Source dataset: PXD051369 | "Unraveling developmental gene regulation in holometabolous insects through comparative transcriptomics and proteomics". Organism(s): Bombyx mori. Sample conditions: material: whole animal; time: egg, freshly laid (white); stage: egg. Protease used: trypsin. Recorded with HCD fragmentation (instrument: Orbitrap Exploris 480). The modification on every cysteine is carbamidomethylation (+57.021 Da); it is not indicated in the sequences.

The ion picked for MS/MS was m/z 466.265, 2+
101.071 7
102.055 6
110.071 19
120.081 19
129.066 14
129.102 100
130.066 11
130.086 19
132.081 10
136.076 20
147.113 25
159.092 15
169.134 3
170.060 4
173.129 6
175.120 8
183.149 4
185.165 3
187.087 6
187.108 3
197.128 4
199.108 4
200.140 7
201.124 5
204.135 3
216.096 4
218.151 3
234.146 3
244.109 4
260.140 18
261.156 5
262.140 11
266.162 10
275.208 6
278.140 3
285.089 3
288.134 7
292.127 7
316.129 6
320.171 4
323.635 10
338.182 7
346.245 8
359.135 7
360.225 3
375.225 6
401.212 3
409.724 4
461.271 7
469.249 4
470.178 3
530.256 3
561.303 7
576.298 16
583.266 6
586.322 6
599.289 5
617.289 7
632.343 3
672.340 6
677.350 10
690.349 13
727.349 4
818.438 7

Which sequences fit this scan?
LKEWIDK
Confidence: firm

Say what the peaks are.
102.055 imm. E, 129.102 y1-H2O, 130.086 y1-NH3, 147.113 y1, 159.092 imm. W, 262.140 y2, 375.225 y3, 401.212 y6-NH3++, 409.724 y6++, 561.303 y4, 672.340 y5-H2O, 690.349 y5, 818.438 y6